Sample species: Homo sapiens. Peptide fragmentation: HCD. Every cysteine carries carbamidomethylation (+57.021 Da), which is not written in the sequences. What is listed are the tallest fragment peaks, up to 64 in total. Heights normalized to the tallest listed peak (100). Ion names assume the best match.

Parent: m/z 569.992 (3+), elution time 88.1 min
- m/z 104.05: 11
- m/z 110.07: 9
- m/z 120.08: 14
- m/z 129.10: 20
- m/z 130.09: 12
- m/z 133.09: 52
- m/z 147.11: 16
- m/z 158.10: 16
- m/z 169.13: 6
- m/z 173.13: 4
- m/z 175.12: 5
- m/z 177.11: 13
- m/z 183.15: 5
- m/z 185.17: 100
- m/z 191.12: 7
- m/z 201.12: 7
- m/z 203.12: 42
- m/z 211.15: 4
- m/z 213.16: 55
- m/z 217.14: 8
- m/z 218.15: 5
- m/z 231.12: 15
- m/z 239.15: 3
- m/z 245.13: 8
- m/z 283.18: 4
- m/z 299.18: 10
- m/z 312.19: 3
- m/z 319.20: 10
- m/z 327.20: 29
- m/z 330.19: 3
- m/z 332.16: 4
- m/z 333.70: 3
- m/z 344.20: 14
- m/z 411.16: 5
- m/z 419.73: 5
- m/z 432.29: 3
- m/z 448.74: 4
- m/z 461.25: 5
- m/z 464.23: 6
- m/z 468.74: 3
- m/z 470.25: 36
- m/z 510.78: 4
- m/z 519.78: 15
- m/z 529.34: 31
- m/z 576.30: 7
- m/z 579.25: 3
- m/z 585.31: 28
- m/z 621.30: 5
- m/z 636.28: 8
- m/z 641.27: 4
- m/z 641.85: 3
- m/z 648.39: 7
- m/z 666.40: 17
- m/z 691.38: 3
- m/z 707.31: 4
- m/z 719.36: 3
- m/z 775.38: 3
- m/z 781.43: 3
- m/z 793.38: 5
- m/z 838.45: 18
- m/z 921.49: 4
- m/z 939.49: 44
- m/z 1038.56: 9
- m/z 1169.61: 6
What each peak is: 147.11 y1; 218.15 y2; 319.20 y3; 432.29 y4; 529.34 y5; 666.40 y6; 333.70 y6(2+); 781.43 y7; 838.45 y8; 419.73 y8(2+); 939.49 y9; 470.25 y9(2+); 1038.56 y10; 519.78 y10(2+); 1169.61 y11; 585.31 y11(2+); 641.85 y12(2+); 691.38 y13(2+); 129.10 y1-H2O; 130.09 y1-NH3; 201.12 y2-NH3; 648.39 y6-H2O; 921.49 y9-H2O; 461.25 y9-H2O(2+); 510.78 y10-H2O(2+); 576.30 y11-H2O(2+); 312.19 PIT internal; 332.16 MVT internal; 344.20 VIM internal; 411.16 TGDH internal; 104.05 M immonium; 110.07 H immonium
ID: GIRVIMVTGDHPITAK
Confidence: 99%
Modifications: none
From protein: Potassium-transporting ATPase alpha chain 1 (ATP4A, P20648)
Protein positions: 621-636
Species: Homo sapiens
Neutral mass: 1706.954 Da
Stretches of unproven order: G1-R3